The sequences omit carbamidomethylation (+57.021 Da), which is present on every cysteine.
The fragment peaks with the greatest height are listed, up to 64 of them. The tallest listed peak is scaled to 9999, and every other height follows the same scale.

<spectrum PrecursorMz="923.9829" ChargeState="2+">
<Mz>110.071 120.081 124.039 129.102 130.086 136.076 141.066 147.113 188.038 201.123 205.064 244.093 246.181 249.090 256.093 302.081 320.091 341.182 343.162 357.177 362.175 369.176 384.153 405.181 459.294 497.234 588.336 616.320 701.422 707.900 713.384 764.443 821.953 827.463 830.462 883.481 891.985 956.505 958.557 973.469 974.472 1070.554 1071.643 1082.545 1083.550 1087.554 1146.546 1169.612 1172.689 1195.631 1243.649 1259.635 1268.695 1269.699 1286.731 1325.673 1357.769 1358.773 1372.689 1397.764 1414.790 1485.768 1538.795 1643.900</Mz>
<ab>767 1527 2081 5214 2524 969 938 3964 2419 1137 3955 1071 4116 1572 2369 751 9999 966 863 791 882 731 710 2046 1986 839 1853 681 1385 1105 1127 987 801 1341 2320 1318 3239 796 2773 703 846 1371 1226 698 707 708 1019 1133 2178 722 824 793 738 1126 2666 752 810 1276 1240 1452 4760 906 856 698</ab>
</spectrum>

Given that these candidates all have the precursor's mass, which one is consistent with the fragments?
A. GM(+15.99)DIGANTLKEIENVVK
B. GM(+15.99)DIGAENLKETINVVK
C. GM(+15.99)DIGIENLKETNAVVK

Candidate A. Totals of matched b and y ions: 19 for A, 11 for B and 10 for C.

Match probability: 99%
Peak identities:
y1	147.11
y2	246.18
y4	459.29
y5	588.34
y6	701.42
y7	830.46
y8	958.56
y9	1071.64
y10	1172.69
y11	1286.73
y12	1357.77
y13	1414.79
y13(2+)	707.90
y14(2+)	764.44
y15(2+)	821.95
b2	205.06
b3	320.09
b11	1146.55
b12	1259.64
y1-H2O	129.10
y1-NH3	130.09
y11-NH3	1269.70
y13-NH3	1397.76
b2-CH4SO	141.07
b3-CH4SO	256.09
b3-H2O	302.08
b4-CH4SO	369.18
b6-CH4SO	497.23
b11-CH4SO	1082.55
b12-CH4SO	1195.63
precursor-CH4SO(2+)	891.99
EN internal	244.09
ENV internal	343.16
IEN internal	357.18
b11-CH4SO M+1	1083.55
y12 M+1	1358.77